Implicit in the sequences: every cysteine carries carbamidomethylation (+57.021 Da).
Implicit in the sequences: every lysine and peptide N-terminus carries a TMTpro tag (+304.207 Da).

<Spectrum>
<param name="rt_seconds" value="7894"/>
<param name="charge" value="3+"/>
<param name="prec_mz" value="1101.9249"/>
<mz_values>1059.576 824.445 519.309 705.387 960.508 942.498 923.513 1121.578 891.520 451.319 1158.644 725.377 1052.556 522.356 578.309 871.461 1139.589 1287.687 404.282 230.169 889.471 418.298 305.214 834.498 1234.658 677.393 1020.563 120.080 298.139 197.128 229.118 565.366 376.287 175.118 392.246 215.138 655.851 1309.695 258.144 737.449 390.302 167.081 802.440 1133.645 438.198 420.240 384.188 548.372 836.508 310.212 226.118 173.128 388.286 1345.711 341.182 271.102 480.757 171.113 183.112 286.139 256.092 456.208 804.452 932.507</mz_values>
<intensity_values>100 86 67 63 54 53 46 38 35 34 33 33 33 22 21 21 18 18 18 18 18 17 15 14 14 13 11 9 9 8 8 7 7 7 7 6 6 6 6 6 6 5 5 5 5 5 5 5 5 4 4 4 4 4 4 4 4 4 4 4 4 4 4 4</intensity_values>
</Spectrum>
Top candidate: SADFVVESIGSEVGTLGFAIEGPSQAK (high, 99%)
Backbone bonds with an ion: 15 of 26; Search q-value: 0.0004; Protein: Filamin-B (Flnb, Q80X90); Residues: 567-593; Measured neutral mass: 3302.753 Da; Residues whose order the peaks leave open: A2-D3, I9-G10, S11-A19, S24-Q25
Ion assignments: 120.080 (imm. F); 258.144 (internal SIG); 286.139 (internal EVG); 305.214 (tag ion); 384.188 (internal PSQA); 392.246 (b1); 451.319 (y1); 522.356 (y2); 578.309 (b3); 725.377 (b4); 737.449 (y4); 824.445 (b5); 834.498 (y5); 891.520 (y6); 923.513 (b6); 1020.563 (y7); 1052.556 (b7); 1121.578 (b8-18); 1133.645 (y8); 1139.589 (b8); 1234.658 (b9-18); 1309.695 (b10)

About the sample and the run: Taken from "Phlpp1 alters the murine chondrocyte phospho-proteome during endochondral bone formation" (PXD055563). Organism(s): Mus musculus. The sample: material: chondrocytes; extract: total protein (unenriched); fraction: 04. Peptides were generated by digestion with trypsin. What were the spectra measured on? Orbitrap Fusion Lumos.